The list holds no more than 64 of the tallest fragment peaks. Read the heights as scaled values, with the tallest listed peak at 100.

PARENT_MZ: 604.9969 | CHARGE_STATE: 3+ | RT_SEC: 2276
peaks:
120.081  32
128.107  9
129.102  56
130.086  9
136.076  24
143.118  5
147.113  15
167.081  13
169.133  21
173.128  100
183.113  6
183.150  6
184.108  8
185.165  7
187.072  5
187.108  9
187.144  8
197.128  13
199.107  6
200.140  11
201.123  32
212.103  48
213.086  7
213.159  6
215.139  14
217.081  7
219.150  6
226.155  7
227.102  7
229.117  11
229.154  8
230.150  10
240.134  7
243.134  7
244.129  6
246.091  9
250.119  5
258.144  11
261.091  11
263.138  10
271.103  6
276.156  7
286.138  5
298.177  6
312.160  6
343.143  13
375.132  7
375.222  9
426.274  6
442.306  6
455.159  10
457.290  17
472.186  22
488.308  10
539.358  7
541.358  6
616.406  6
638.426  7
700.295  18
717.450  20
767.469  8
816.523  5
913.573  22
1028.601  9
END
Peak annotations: 147.113 -> y1 | 276.156 -> y2 | 375.222 -> y3 | 488.308 -> y4 | 616.406 -> y5 | 717.450 -> y6 | 816.523 -> y7 | 913.573 -> y8 | 457.290 -> y8++ | 1028.601 -> y9 | 201.123 -> b2 | 298.177 -> b3 | 129.102 -> y1-H2O | 130.086 -> y1-NH3 | 258.144 -> y2-H2O | 183.113 -> b2-H2O | 173.128 -> a2 | 343.143 -> internal PNM | 375.132 -> internal NME | 426.274 -> internal PVTK | 442.306 -> internal VTKL | 472.186 -> internal PNME | 539.358 -> internal PVTKL | 638.426 -> internal PVTKLV | 700.295 -> internal PNMEID
First choice: TVPNMEIDPVTKLVEK
Conf.: 99%
Modified residues: none
Elemental formula: C80H137N19O26S
Calculated mass: 1811.9703 Da
Precursor mass error: -0.8 ppm
Protein: Beta-Ala-His dipeptidase (AA0117_g7085, A0A177DVY3)
Protein positions: 343-358
Order not fixed by the main ion series: T1-V2, N4-I7

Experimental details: The sample: organism: Alternaria alternata; material: resting conidia. The peptides result from digestion with trypsin. Instrument | Q Exactive.